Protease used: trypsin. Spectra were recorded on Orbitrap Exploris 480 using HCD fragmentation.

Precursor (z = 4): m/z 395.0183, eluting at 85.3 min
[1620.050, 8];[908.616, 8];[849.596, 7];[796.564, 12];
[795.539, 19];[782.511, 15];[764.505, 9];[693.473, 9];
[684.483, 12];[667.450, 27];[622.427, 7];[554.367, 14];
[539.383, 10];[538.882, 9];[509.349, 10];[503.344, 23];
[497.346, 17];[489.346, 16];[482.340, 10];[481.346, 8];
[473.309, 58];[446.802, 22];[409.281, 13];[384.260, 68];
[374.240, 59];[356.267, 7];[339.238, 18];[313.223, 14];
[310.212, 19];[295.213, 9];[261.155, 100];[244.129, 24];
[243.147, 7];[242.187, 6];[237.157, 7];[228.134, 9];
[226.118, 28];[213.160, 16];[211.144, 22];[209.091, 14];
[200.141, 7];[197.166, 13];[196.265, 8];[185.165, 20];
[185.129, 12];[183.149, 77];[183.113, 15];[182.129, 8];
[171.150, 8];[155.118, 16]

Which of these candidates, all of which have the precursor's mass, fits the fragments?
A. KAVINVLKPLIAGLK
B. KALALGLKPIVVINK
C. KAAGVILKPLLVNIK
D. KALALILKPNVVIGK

Answer B: KALALGLKPIVVINK.

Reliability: 99%
Peak assignments:
182.13	b_2-H2O
183.11	b_2-NH3
183.15	internal-PI-CO
185.13	internal-AL
185.17	internal-IV-CO
200.14	b_2
211.14	internal-PI
213.16	internal-IV
228.13	internal-IN
237.16	y_4++
242.19	internal-LK
243.15	y_2-H2O
244.13	y_2-NH3
261.16	y_2
295.21	b_3-H2O
310.21	internal-PIV
313.22	b_3
339.24	internal-LKP
356.27	a_4
374.24	y_3
384.26	b_4
409.28	internal-PIVV
446.80	b_9++
473.31	y_4
497.35	b_5
503.34	b_10++
554.37	b_6
667.45	b_7
782.51	y_7
795.54	b_8